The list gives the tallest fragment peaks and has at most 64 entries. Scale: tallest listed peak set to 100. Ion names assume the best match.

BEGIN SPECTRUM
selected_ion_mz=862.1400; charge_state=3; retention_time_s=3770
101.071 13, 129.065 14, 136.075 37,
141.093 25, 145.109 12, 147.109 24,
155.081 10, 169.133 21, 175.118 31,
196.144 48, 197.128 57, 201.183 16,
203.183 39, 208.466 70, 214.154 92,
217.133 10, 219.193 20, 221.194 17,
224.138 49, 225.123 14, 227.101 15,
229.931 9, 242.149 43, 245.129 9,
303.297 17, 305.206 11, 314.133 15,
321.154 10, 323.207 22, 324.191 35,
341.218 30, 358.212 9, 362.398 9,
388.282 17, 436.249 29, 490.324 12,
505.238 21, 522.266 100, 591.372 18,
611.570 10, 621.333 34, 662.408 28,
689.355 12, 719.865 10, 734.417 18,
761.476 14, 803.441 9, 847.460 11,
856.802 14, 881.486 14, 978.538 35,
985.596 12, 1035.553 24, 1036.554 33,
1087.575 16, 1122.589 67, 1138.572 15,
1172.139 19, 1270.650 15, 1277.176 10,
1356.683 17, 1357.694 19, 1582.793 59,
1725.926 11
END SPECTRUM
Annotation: 175.118 (y1), 522.266 (y4), 621.333 (y5), 734.417 (y6), 881.486 (y7), 978.538 (y8), 1035.553 (y9), 1122.589 (y10), 1356.683 (y12), 1582.793 (y14), 1036.554 (y16++), 1172.139 (y19++), 242.149 (b2), 341.218 (b3), 321.154 (y2-NH3), 505.238 (y4-NH3), 224.138 (b2-H2O), 225.123 (b2-NH3), 323.207 (b3-H2O), 324.191 (b3-NH3), 985.596 (b7-NH3), 101.071 (a1), 214.154 (a2), 155.081 (internal GP), 169.133 (internal VP-CO), 197.128 (internal VP), 217.133 (internal PF-CO), 227.101 (internal PE), 245.129 (internal PF), 314.133 (internal PES), 358.212 (internal PFL), 490.324 (internal GK[iTRAQ8plex]), 591.372 (internal TGK[iTRAQ8plex]), 662.408 (internal ATGK[iTRAQ8plex]), 136.075 (imm Y), 1357.694 (y12 isotope)
Sequence: QLVATGK[iTRAQ8plex]PESFSGPFLVPSYR
Match confidence: very high
Next best: none
Mods: an iTRAQ 8-plex tag on K7 | Elemental formula: C113[13C]7H186N29[15N]O33 | Calculated mass: 2583.4004 Da | Bond coverage: 13 of 20 | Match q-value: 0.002 | Measured neutral mass: 2583.398 Da | Order taken from the database: Q1-L2, A4-T5, G6-K7, P8-E9, S10-F11, P18-Y20

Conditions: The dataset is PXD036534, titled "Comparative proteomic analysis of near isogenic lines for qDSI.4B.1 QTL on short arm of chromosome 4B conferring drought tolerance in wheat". The sample comes from Triticum aestivum. Experimental condition: strain: near-isogenic line pair qDSI.4B.1-8; material: flag leaf; time: 7 days after anthesis; fraction: 8. Digestion of the proteins employed trypsin. Analysis was carried out on Q Exactive HF.